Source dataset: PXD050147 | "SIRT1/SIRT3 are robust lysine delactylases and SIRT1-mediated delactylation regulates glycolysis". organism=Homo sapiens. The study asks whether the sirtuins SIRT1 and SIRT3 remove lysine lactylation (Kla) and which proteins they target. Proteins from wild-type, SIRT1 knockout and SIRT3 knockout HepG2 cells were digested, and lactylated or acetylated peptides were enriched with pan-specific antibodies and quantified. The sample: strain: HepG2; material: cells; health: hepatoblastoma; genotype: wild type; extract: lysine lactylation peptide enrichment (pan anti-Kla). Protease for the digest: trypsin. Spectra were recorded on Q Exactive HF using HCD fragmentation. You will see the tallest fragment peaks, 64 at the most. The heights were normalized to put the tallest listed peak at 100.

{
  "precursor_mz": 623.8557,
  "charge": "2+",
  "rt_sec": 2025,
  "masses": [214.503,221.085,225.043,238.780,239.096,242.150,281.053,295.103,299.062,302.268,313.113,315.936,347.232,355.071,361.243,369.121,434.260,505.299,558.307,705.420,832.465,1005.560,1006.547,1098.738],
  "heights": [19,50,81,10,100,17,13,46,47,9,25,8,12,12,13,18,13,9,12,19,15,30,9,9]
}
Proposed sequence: LQGSGVSLASK[Lactyl]K [tentative]
Measured neutral mass: 1245.697 Da
Peak assignments: {"347.232": "y2", "434.260": "y3", "505.299": "y4", "705.420": "y6", "1005.560": "y10", "242.150": "b2", "558.307": "y11-H2O++"}